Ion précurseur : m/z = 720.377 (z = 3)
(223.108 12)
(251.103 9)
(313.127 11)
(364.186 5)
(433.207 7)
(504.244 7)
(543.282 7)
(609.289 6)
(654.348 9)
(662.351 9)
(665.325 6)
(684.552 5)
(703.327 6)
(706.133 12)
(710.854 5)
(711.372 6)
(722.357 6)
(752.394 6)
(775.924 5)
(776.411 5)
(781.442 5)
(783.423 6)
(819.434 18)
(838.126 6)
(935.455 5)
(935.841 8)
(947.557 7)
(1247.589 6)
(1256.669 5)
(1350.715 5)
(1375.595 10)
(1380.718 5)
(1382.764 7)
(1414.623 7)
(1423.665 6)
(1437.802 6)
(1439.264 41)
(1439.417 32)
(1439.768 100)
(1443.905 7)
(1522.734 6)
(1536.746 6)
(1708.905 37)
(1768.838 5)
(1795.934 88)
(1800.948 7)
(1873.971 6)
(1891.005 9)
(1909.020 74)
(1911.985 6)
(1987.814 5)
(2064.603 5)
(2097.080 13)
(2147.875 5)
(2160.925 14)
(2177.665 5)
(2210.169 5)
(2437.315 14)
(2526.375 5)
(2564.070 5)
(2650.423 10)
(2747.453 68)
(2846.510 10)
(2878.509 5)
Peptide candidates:
1) SYLSASLSEHHMATLASIIK (0.90)
Share of listed intensity explained: 36%
Bonds covered: 8 of 19
Protein match: E3 ubiquitin-protein ligase UBR4 (Ubr4, A2AN08)
Position in protein: 672-691
Organism: Mus musculus
Measured neutral mass: 2158.109 Da
Fragment assignments:
(223.108 12) [a2]
(251.103 9) [b2]
(313.127 11) [?]
(364.186 5) [b3]
(433.207 7) [b4-H2O]
(504.244 7) [b5-H2O]
(543.282 7) [?]
(609.289 6) [b6]
(654.348 9) [?]
(662.351 9) [?]
(665.325 6) [?]
(684.552 5) [?]
(703.327 6) [?]
(706.133 12) [?]
(710.854 5) [?]
(711.372 6) [?]
(722.357 6) [?]
(752.394 6) [?]
(775.924 5) [y14²⁺]
(776.411 5) [?]
(781.442 5) [?]
(783.423 6) [?]
(819.434 18) [y15²⁺]
(838.126 6) [?]
(935.455 5) [?]
(935.841 8) [?]
(947.557 7) [y9]
(1247.589 6) [?]
(1256.669 5) [?]
(1350.715 5) [y12]
(1375.595 10) [?]
(1380.718 5) [?]
(1382.764 7) [?]
(1414.623 7) [b13]
(1423.665 6) [?]
(1437.802 6) [?]
(1439.264 41) [?]
(1439.417 32) [?]
(1439.768 100) [?]
(1443.905 7) [?]
(1522.734 6) [?]
(1536.746 6) [?]
(1708.905 37) [y16]
(1768.838 5) [b17-H2O]
(1795.934 88) [y17]
(1800.948 7) [?]
(1873.971 6) [?]
(1891.005 9) [y18-H2O]
(1909.020 74) [y18]
(1911.985 6) [?]
(1987.814 5) [?]
(2064.603 5) [?]
(2097.080 13) [?]
(2147.875 5) [?]
(2160.925 14) [?]
(2177.665 5) [?]
(2210.169 5) [?]
(2437.315 14) [?]
(2526.375 5) [?]
(2564.070 5) [?]
(2650.423 10) [?]
(2747.453 68) [?]
(2846.510 10) [?]
(2878.509 5) [?]

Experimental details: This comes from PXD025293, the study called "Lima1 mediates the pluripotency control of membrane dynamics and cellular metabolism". Organism(s): Mus musculus. The study examines the role of Lima1 in mouse embryos and pluripotent stem cells, including its control by the naive pluripotency circuit and its function in membrane blebbing and mitochondrial energetics. This proteomics dataset identifies potential Lima1 interactors by proximity-dependent biotinylation followed by enrichment of biotinylated peptides. Sample conditions: treatment: proximity-dependent biotinylation of Lima1 interactors; extract: anti-biotin antibody enrichment of biotinylated peptides. Proteins were subjected to digestion with trypsin. Spectrometer: timsTOF Pro. Peaks come from MaxQuant's processed lists, in which most multiply charged fragments are given as 1+.